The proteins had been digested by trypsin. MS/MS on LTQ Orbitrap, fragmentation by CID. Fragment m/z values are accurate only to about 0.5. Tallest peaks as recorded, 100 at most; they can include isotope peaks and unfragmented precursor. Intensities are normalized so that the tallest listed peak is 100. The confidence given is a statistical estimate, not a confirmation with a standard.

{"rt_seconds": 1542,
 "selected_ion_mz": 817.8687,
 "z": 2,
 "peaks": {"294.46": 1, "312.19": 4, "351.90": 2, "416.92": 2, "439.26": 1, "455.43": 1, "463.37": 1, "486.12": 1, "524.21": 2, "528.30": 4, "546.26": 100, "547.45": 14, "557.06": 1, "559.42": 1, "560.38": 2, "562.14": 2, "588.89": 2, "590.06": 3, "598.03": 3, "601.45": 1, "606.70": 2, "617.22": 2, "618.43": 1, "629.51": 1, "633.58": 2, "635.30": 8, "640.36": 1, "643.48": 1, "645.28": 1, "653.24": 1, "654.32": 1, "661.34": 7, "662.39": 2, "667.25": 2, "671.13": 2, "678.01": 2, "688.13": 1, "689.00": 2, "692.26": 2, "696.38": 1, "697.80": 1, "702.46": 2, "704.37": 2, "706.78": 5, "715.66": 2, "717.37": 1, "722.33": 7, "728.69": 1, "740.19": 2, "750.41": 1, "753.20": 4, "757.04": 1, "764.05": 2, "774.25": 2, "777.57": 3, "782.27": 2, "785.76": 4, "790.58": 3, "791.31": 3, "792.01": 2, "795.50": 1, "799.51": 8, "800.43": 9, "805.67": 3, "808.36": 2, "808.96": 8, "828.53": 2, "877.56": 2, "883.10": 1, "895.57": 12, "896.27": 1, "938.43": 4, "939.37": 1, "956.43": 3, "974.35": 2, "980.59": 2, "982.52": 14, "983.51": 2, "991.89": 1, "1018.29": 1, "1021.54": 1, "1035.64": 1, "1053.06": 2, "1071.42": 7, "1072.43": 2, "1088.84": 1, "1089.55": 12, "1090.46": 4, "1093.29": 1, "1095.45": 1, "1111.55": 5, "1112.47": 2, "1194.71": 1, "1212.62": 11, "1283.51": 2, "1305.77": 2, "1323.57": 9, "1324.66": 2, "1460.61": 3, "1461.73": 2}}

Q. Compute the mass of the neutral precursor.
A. M = (m/z − 1.00728) × 2 = 1633.723 Da.

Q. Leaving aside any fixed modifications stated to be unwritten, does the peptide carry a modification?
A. No, there is none to report.

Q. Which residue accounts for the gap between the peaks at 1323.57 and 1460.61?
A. Between the peaks lies a gap of 137.04, matching histidine (H), for which the residue mass is 137.06.

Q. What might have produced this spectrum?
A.
1) GFFATESSFDPHHR	0.99

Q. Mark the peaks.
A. {"312.19": "y2+", "546.26": "y4+", "661.34": "y5+", "808.36": "y6+", "895.57": "y7+", "982.52": "y8+", "1111.55": "y9+", "1212.62": "y10+", "1089.55": "b10+", "1323.57": "b12+", "1460.61": "b13+", "528.30": "y4-H2O+", "791.31": "y6-NH3+", "877.56": "y7-H2O+", "635.30": "b6-H2O+", "722.33": "b7-H2O+", "956.43": "b9-H2O+", "1071.42": "b10-H2O+", "808.96": "precursor-H2O++", "547.45": "y4+ isotope", "662.39": "y5+ isotope", "983.51": "y8+ isotope", "1072.43": "b10-H2O+ isotope", "1090.46": "b10+ isotope", "1112.47": "y9+ isotope", "1324.66": "b12+ isotope", "1461.73": "b13+ isotope"}

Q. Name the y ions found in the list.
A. y2, y4, y5, y6, y7, y8, y9 and y10.

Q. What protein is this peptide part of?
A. SH3 and multiple ankyrin repeat domains protein 1 (Shank1, D3YZU1), residues 862 to 875.

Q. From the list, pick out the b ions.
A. b10, b12 and b13.

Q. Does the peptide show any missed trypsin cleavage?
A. Count: 0.